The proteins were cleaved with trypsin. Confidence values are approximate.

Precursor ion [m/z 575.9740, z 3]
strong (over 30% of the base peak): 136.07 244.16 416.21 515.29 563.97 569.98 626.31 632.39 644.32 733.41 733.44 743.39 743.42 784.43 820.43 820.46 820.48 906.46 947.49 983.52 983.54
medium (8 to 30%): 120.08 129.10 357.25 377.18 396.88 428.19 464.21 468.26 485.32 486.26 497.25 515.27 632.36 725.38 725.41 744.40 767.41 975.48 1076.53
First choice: DIKEASVYSTFQLPK, 99%
PTMs: none
Mass error: +1.0 ppm
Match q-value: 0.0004
Residues whose order the peaks leave open: D1-E4, A5-S6, P14-K15
Annotated peaks:
* 244.16 = y2
* 357.25 = y3
* 485.32 = y4
* 632.39 = y5
* 733.41 = y6
* 820.46 = y7
* 983.52 = y8
* 486.26 = b4
* 644.32 = b6
* 743.39 = b7
* 906.46 = b8
* 497.25 = b9++
* 626.31 = b6-H2O
* 725.38 = b7-H2O
* 975.48 = b9-H2O
* 1076.53 = b10-H2O
* 569.98 = precursor-H2O+++
* 377.18 = internal TFQ
* 120.08 = immonium F
* 136.07 = immonium Y